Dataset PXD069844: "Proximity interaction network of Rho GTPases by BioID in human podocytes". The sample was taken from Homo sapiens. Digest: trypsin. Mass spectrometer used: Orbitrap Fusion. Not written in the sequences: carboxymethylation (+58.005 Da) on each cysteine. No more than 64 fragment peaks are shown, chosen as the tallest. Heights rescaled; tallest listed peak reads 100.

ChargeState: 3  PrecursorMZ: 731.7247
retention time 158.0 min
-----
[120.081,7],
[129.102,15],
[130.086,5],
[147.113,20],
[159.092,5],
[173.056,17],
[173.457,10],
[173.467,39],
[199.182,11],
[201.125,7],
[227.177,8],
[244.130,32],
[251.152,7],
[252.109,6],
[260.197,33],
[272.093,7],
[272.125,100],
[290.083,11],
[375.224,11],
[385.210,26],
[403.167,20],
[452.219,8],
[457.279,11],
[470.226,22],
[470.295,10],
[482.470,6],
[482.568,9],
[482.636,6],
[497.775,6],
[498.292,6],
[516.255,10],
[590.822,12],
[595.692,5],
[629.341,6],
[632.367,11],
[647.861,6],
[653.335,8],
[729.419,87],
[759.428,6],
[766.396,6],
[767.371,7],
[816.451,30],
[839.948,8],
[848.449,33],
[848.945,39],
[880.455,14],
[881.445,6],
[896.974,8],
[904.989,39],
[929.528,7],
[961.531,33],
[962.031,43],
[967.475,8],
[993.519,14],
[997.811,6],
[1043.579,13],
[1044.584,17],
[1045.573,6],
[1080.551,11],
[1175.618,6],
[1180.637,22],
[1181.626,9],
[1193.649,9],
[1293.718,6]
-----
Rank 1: DGVLLCQLLHNLSPGSIDLK
Confidence: 99%
Other candidates: none
PTMs: only the fixed ones; Formula: C96H161N25O31S; Precursor mass error: +0.5 ppm; Explained intensity: 75%; Organism: Homo sapiens; Order not shown by the fragments: D1-G2, C6-L8, G15-I17
Fragment assignments:
147.113  y1
260.197  y2
375.224  y3
632.367  y6
729.419  y7
816.451  y8
929.528  y9
1043.579  y10
1180.637  y11
590.822  y11(2+)
1293.718  y12
848.449  y15(2+)
904.989  y16(2+)
961.531  y17(2+)
173.056  b2
272.125  b3
385.210  b4
498.292  b5
967.475  b18(2+)
129.102  y1-18
130.086  y1-17
470.295  y4-18
759.428  y14-17(2+)
244.130  a3
199.182  int(LL-28)
201.125  int(LS)
227.177  int(LL)
251.152  int(LH)
252.109  int(HN)
290.083  int(CQ)
403.167  int(LCQ)
470.226  int(PGSID)
848.945  y15(2+)+i
962.031  y17(2+)+i
1044.584  y10+i